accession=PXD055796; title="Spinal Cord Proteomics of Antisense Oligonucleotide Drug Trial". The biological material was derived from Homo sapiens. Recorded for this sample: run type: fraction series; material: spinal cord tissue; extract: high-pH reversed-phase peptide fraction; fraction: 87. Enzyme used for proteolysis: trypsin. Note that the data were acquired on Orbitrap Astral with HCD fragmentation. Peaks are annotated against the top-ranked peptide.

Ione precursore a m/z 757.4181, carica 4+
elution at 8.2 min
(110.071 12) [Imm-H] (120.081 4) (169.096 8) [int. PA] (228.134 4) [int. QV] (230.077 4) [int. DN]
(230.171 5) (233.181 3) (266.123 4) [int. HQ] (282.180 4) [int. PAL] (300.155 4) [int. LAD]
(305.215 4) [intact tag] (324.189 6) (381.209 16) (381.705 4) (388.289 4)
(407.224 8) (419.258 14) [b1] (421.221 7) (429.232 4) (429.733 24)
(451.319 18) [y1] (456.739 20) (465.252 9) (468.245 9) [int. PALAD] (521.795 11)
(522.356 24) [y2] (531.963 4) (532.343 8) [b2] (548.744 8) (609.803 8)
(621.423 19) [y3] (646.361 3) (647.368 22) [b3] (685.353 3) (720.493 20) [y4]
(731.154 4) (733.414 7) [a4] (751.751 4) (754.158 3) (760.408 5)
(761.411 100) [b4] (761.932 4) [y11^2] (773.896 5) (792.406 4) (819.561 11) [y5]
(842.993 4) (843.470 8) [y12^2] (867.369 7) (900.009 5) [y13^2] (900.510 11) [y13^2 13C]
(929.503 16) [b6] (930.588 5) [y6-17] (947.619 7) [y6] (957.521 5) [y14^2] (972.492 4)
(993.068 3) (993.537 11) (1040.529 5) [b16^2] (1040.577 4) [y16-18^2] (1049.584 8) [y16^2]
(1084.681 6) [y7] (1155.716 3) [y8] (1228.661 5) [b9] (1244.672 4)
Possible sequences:
1. [TMTpro]-NIDNPALADIYTEHAHQVVVAK[TMTpro], probability 99%
Monoisotopic mass: 3025.6482 Da | Mass error: -1.6 ppm | Observed mass: 3025.643 Da | Order not fixed by the main ion series: P5-A6, L7-A8, T12-H14